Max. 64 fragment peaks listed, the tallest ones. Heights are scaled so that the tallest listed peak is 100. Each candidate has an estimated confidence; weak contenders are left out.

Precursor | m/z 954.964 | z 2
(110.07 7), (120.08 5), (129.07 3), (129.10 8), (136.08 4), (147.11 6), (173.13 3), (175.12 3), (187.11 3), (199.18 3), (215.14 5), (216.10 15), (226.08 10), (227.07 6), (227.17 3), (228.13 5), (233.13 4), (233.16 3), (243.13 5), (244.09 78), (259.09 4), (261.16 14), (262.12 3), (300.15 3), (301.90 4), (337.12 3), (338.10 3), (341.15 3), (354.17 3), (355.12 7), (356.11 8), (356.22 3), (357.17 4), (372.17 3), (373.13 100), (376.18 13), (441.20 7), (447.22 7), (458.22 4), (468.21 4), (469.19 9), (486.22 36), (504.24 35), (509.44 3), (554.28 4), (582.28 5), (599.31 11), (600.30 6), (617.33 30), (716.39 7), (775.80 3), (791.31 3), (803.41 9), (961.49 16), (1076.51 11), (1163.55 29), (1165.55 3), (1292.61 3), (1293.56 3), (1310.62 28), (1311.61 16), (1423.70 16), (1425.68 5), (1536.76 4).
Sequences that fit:
* NEEILFSDGTSVLGADNK: 0.80
* NEEIIFSDGTSVLGADNK: 0.15
I/L variants: identical fragment masses.
Measured neutral mass: 1907.913 Da
Fragment ions (first sequence):
373.13: b(3)
244.09: b(2)
486.22: b(4)
504.24: y(5)
617.33: y(6)
1163.55: y(12)
1310.62: y(13)
1423.70: y(14)
961.49: y(10)
216.10: a(2)
261.16: y(2)
376.18: y(3)
599.31: b(5)
1076.51: y(11)
226.08: b(2)-H2O
469.19: b(4)-NH3
803.41: y(8)
129.10: y(1)-H2O
356.11: b(3)-NH3
447.22: y(4)
716.39: y(7)
355.12: b(3)-H2O
600.30: y(6)-NH3
227.07: b(2)-NH3
147.11: y(1)
243.13: EI internal
215.14: EI-CO internal
582.28: y(12)++
120.08: imm F
458.22: a(4)
357.17: LGAD internal
1536.76: y(15)
259.09: EE internal
468.21: b(4)-H2O
372.17: EEI internal
187.11: SV internal
199.18: IL-CO internal
1292.61: b(12)
356.22: EIL internal
227.17: IL internal
129.07: GA internal
354.17: EEI-H2O internal

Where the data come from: Protein cleavage by trypsin. Note that the data were acquired on Q Exactive with HCD fragmentation.